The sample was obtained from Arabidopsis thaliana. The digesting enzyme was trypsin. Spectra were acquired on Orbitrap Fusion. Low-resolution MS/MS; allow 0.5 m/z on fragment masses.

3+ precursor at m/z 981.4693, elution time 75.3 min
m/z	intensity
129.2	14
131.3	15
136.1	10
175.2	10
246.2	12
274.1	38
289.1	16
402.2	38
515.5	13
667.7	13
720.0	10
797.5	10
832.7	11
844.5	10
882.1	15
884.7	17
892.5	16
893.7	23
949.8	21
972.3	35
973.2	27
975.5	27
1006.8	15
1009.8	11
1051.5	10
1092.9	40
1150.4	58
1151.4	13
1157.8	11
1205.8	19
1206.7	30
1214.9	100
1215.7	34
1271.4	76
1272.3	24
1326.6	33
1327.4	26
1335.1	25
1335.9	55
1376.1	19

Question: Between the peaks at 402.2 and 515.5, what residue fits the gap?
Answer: The match is leucine or isoleucine (L/I): gap 113.3, residue mass 113.1.

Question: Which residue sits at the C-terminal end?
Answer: Arginine, R.

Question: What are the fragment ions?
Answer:
ion	m/z
y1	175.2
y10	1206.7
y14++	893.7
y15++	949.8
y16++	1006.8
y18++	1092.9
y19++	1150.4
y20++	1214.9
y21++	1271.4
y22++	1335.1
b2	274.1
b3	402.2
b4	515.5
b10	1157.8
y7-NH3	892.5
y20-H2O++	1205.8
a2	246.2
y14-H2O++ or y22-H2O+++	884.7
b23-H2O++ or b23-NH3++	1376.1
immonium Y	136.1

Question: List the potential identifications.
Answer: LC(+57.02)QIEDGDIIC(+57.02)YQKPLSIEESEFR
Assignment confidence: firm

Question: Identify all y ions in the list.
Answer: y1, y10, y14, y15, y16, y18, y19, y20, y21 and y22.